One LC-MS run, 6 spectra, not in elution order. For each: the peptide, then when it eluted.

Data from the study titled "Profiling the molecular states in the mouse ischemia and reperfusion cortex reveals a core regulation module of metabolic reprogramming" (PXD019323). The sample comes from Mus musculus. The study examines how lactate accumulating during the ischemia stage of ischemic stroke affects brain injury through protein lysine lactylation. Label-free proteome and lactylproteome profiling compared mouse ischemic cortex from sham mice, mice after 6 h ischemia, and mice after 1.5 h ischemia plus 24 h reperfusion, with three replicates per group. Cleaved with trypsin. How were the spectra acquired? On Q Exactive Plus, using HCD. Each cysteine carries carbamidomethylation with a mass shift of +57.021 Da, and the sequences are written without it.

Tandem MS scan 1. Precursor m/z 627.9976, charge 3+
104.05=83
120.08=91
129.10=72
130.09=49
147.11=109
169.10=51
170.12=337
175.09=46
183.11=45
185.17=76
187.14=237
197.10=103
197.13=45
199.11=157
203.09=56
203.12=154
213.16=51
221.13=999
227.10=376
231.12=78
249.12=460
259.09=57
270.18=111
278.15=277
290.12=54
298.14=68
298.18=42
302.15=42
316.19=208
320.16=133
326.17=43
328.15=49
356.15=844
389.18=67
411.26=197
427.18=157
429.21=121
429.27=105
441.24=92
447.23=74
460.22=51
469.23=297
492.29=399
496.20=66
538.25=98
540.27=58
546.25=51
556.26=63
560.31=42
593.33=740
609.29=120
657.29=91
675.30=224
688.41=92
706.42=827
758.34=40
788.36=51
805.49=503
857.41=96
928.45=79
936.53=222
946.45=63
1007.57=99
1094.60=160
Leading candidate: TFAPEEISAMVLTK[hydroxyisobutyryl]MK
Conf.: very likely
Marked peaks:
104.05=83 = Imm-M
120.08=91 = Imm-F
129.10=72 = y1-H2O
130.09=49 = y1-NH3
147.11=109 = y1
169.10=51 = internal AP
170.12=337 = none
175.09=46 = internal AM-CO
183.11=45 = none
185.17=76 = internal VL-CO
187.14=237 = none
197.10=103 = none
197.13=45 = none
199.11=157 = internal PE-CO
203.09=56 = internal AM
203.12=154 = internal MV-CO
213.16=51 = internal VL
221.13=999 = a2
227.10=376 = internal PE
231.12=78 = internal MV
249.12=460 = b2
259.09=57 = internal EE
270.18=111 = none
278.15=277 = y2
290.12=54 = internal SAM
298.14=68 = internal APE
298.18=42 = internal TK[hydroxyisobutyryl]-H2O
302.15=42 = b3-H2O
316.19=208 = internal TK[hydroxyisobutyryl]
320.16=133 = b3
326.17=43 = none
328.15=49 = none
356.15=844 = internal PEE
389.18=67 = internal SAMV
411.26=197 = internal LTK[hydroxyisobutyryl]-H2O
427.18=157 = internal APEE
429.21=121 = none
429.27=105 = internal LTK[hydroxyisobutyryl]
441.24=92 = none
447.23=74 = internal TK[hydroxyisobutyryl]M
460.22=51 = none
469.23=297 = internal PEEI
492.29=399 = y3
496.20=66 = none
538.25=98 = none
540.27=58 = none
546.25=51 = b5
556.26=63 = internal PEEIS
560.31=42 = internal LTK[hydroxyisobutyryl]M
593.33=740 = y4
609.29=120 = none
657.29=91 = b6-H2O
675.30=224 = b6
688.41=92 = y5-H2O
706.42=827 = y5
758.34=40 = none
788.36=51 = none
805.49=503 = y6
857.41=96 = b8-H2O
928.45=79 = b9-H2O
936.53=222 = y7
946.45=63 = b9
1007.57=99 = y8
1094.60=160 = y9
Elution time: 49.6 minutes

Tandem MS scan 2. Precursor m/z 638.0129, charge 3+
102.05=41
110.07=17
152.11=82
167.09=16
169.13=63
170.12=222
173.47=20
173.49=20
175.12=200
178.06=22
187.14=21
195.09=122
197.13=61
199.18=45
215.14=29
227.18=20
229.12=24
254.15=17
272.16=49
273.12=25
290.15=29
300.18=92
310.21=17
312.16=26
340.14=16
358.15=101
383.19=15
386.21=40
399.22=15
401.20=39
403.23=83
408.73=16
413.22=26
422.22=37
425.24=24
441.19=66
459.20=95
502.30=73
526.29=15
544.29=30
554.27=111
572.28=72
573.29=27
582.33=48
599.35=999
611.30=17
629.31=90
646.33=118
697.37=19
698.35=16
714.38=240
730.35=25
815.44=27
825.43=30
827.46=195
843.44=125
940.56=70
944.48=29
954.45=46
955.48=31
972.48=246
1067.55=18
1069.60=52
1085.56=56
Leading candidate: GHYTIGK[hydroxyisobutyryl]EIIDPVLDR
Conf.: very likely
Marked peaks:
102.05=41 = Imm-E
110.07=17 = Imm-H
152.11=82 = none
167.09=16 = a2
169.13=63 = internal PV-CO
170.12=222 = none
173.47=20 = none
173.49=20 = none
175.12=200 = y1
178.06=22 = none
187.14=21 = internal TI-CO
195.09=122 = b2
197.13=61 = internal PV
199.18=45 = internal II-CO
215.14=29 = internal TI
227.18=20 = internal II
229.12=24 = internal ID
254.15=17 = none
272.16=49 = internal GK[hydroxyisobutyryl]
273.12=25 = y2-NH3
290.15=29 = y2
300.18=92 = y5++
310.21=17 = internal PVL
312.16=26 = internal DPV
340.14=16 = b3-H2O
358.15=101 = b3
383.19=15 = internal GK[hydroxyisobutyryl]E-H2O
386.21=40 = y3-NH3
399.22=15 = none
401.20=39 = internal GK[hydroxyisobutyryl]E
403.23=83 = y3
408.73=16 = none
413.22=26 = b7-H2O++
422.22=37 = b7++
425.24=24 = internal IDPV
441.19=66 = b4-H2O
459.20=95 = b4
502.30=73 = y4
526.29=15 = none
544.29=30 = a5
554.27=111 = b5-H2O
572.28=72 = b5
573.29=27 = none
582.33=48 = y5-NH3
599.35=999 = y5
611.30=17 = b6-H2O
629.31=90 = b6
646.33=118 = none
697.37=19 = none
698.35=16 = none
714.38=240 = y6
730.35=25 = none
815.44=27 = a7
825.43=30 = b7-H2O
827.46=195 = y7
843.44=125 = b7
940.56=70 = y8
944.48=29 = a8
954.45=46 = none
955.48=31 = none
972.48=246 = b8
1067.55=18 = b9-H2O
1069.60=52 = y9
1085.56=56 = b9
Elution time: 35.0 minutes

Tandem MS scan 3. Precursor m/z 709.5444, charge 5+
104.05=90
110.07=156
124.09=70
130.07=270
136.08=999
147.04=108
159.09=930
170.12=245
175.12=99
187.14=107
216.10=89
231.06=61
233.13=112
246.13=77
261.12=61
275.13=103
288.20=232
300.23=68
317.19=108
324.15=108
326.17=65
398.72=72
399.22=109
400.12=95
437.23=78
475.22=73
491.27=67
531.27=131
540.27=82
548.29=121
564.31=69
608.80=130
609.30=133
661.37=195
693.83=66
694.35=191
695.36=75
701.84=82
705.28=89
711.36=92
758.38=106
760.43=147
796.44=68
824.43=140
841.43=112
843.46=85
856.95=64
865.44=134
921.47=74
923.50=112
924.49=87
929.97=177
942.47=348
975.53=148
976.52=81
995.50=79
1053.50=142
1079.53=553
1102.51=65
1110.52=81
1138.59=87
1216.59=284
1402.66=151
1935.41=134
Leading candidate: YPIEHGIITNWDDMEK[hydroxyisobutyryl]IWHHTFYNELR
Conf.: very likely
Marked peaks:
104.05=90 = Imm-M
110.07=156 = Imm-H
124.09=70 = none
130.07=270 = none
136.08=999 = Imm-Y
147.04=108 = none
159.09=930 = Imm-W
170.12=245 = none
175.12=99 = y1
187.14=107 = none
216.10=89 = internal TN
231.06=61 = internal DD
233.13=112 = a2
246.13=77 = none
261.12=61 = b2
275.13=103 = internal HH
288.20=232 = y2
300.23=68 = none
317.19=108 = none
324.15=108 = internal WH
326.17=65 = none
398.72=72 = none
399.22=109 = none
400.12=95 = none
437.23=78 = internal IWH
475.22=73 = internal MEK[hydroxyisobutyryl]
491.27=67 = none
531.27=131 = none
540.27=82 = y8++
548.29=121 = none
564.31=69 = none
608.80=130 = y9++
609.30=133 = y9++ isotope
661.37=195 = none
693.83=66 = none
694.35=191 = y5
695.36=75 = none
701.84=82 = y10++
705.28=89 = none
711.36=92 = b12-H2O++
758.38=106 = y11++
760.43=147 = none
796.44=68 = none
824.43=140 = none
841.43=112 = y6
843.46=85 = none
856.95=64 = none
865.44=134 = y12++
921.47=74 = y13-NH3++
923.50=112 = b8
924.49=87 = none
929.97=177 = y13++
942.47=348 = y7
975.53=148 = none
976.52=81 = none
995.50=79 = y14++
1053.50=142 = none
1079.53=553 = y8
1102.51=65 = none
1110.52=81 = y16++
1138.59=87 = b10
1216.59=284 = y9
1402.66=151 = y10
1935.41=134 = none
Elution time: 43.0 minutes

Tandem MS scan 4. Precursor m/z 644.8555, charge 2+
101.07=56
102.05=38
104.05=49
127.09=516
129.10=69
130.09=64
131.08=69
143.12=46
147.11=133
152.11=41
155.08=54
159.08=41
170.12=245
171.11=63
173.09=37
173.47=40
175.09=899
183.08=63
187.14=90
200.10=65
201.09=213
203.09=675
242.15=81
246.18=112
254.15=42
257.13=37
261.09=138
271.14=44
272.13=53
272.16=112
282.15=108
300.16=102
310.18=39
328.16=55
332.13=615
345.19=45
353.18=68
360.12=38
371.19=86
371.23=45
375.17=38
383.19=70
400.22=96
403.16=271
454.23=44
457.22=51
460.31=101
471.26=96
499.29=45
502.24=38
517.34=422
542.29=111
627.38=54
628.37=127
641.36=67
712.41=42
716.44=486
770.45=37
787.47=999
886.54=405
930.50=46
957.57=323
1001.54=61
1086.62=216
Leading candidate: AMEAVAAQGK[hydroxyisobutyryl]VK
Conf.: very likely
Marked peaks:
101.07=56 = Imm-Q
102.05=38 = Imm-E
104.05=49 = Imm-M
127.09=516 = none
129.10=69 = y1-H2O
130.09=64 = y1-NH3
131.08=69 = none
143.12=46 = internal AV-CO
147.11=133 = y1
152.11=41 = none
155.08=54 = none
159.08=41 = none
170.12=245 = none
171.11=63 = internal AV
173.09=37 = internal EA-CO
173.47=40 = none
175.09=899 = a2
183.08=63 = internal EA-H2O
187.14=90 = none
200.10=65 = internal AQ
201.09=213 = internal EA
203.09=675 = b2
242.15=81 = internal AVA
246.18=112 = y2
254.15=42 = none
257.13=37 = none
261.09=138 = internal ME
271.14=44 = internal AAQ
272.13=53 = none
272.16=112 = internal GK[hydroxyisobutyryl]
282.15=108 = internal EAV-H2O
300.16=102 = internal EAV
310.18=39 = none
328.16=55 = internal AAQG
332.13=615 = b3
345.19=45 = none
353.18=68 = none
360.12=38 = none
371.19=86 = none
371.23=45 = internal GK[hydroxyisobutyryl]V
375.17=38 = a4
383.19=70 = none
400.22=96 = internal QGK[hydroxyisobutyryl]
403.16=271 = b4
454.23=44 = none
457.22=51 = none
460.31=101 = y3
471.26=96 = internal AQGK[hydroxyisobutyryl]
499.29=45 = internal QGK[hydroxyisobutyryl]V
502.24=38 = b5
517.34=422 = y4
542.29=111 = none
627.38=54 = none
628.37=127 = y5-NH3
641.36=67 = none
712.41=42 = none
716.44=486 = y6
770.45=37 = y7-NH3
787.47=999 = y7
886.54=405 = y8
930.50=46 = none
957.57=323 = y9
1001.54=61 = none
1086.62=216 = y10
Elution time: 15.5 minutes

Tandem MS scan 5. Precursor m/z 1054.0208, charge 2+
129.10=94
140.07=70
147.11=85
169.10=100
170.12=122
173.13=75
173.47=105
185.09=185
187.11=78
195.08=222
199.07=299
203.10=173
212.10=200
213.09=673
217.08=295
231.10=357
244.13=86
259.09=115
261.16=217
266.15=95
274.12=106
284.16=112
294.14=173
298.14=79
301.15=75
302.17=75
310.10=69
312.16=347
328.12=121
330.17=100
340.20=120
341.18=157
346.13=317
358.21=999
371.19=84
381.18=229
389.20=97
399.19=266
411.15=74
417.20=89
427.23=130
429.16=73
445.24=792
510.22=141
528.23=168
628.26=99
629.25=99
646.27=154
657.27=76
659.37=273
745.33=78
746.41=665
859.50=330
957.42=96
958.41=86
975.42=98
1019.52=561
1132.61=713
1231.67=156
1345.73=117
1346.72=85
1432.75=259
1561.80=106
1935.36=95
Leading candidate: ETVSEESNVLCLSK[hydroxyisobutyryl]SPNK
Conf.: very likely
Marked peaks:
129.10=94 = y1-H2O
140.07=70 = none
147.11=85 = y1
169.10=100 = internal VS-H2O
170.12=122 = none
173.13=75 = none
173.47=105 = none
185.09=185 = internal SP
187.11=78 = internal VS
195.08=222 = none
199.07=299 = internal SE-H2O
203.10=173 = a2
212.10=200 = internal PN
213.09=673 = b2-H2O
217.08=295 = internal SE
231.10=357 = b2
244.13=86 = y2-NH3
259.09=115 = internal EE
261.16=217 = y2
266.15=95 = none
274.12=106 = internal LC
284.16=112 = none
294.14=173 = none
298.14=79 = none
301.15=75 = internal SNV
302.17=75 = a3
310.10=69 = none
312.16=347 = b3-H2O
328.12=121 = internal SEE-H2O
330.17=100 = b3
340.20=120 = y3-H2O
341.18=157 = y3-NH3
346.13=317 = internal SEE
358.21=999 = y3
371.19=84 = none
381.18=229 = none
389.20=97 = a4
399.19=266 = b4-H2O
411.15=74 = none
417.20=89 = b4
427.23=130 = y4-H2O
429.16=73 = none
445.24=792 = y4
510.22=141 = none
528.23=168 = b5-H2O
628.26=99 = none
629.25=99 = none
646.27=154 = none
657.27=76 = b6-H2O
659.37=273 = y5
745.33=78 = none
746.41=665 = y6
859.50=330 = y7
957.42=96 = b9-H2O
958.41=86 = b9-NH3
975.42=98 = b9
1019.52=561 = y8
1132.61=713 = y9
1231.67=156 = y10
1345.73=117 = y11
1346.72=85 = none
1432.75=259 = y12
1561.80=106 = y13
1935.36=95 = none
Elution time: 26.9 minutes

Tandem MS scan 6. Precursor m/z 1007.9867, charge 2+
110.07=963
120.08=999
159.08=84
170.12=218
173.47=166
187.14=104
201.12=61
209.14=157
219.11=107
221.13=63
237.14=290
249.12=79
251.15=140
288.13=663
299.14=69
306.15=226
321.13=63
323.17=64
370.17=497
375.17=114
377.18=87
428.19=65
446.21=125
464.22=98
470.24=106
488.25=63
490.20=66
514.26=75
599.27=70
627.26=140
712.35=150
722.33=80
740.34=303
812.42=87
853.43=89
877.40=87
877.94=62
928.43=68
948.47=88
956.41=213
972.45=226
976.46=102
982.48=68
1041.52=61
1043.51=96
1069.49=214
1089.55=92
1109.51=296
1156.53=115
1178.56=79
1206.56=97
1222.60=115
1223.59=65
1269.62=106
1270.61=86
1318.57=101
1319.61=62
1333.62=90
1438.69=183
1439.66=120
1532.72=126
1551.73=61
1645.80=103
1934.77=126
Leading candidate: GTFASLSELHCDK[hydroxyisobutyryl]LHVD
Conf.: very likely
Marked peaks:
110.07=963 = Imm-H
120.08=999 = Imm-F
159.08=84 = b2
170.12=218 = none
173.47=166 = none
187.14=104 = none
201.12=61 = none
209.14=157 = internal HV-CO
219.11=107 = internal FA
221.13=63 = internal TF-CO
237.14=290 = internal HV
249.12=79 = internal TF
251.15=140 = internal LH
288.13=663 = b3-H2O
299.14=69 = none
306.15=226 = b3
321.13=63 = none
323.17=64 = none
370.17=497 = y3
375.17=114 = none
377.18=87 = b4
428.19=65 = none
446.21=125 = b5-H2O
464.22=98 = b5
470.24=106 = none
488.25=63 = none
490.20=66 = internal CDK[hydroxyisobutyryl]
514.26=75 = none
599.27=70 = none
627.26=140 = internal HCDK[hydroxyisobutyryl]
712.35=150 = none
722.33=80 = none
740.34=303 = none
812.42=87 = y6
853.43=89 = none
877.40=87 = none
877.94=62 = none
928.43=68 = none
948.47=88 = none
956.41=213 = none
972.45=226 = y7
976.46=102 = none
982.48=68 = none
1041.52=61 = none
1043.51=96 = b10
1069.49=214 = none
1089.55=92 = none
1109.51=296 = y8
1156.53=115 = none
1178.56=79 = none
1206.56=97 = none
1222.60=115 = y9
1223.59=65 = none
1269.62=106 = none
1270.61=86 = none
1318.57=101 = b12
1319.61=62 = none
1333.62=90 = y10-H2O
1438.69=183 = y11
1439.66=120 = none
1532.72=126 = b13
1551.73=61 = y12
1645.80=103 = b14
1934.77=126 = none
Elution time: 32.7 minutes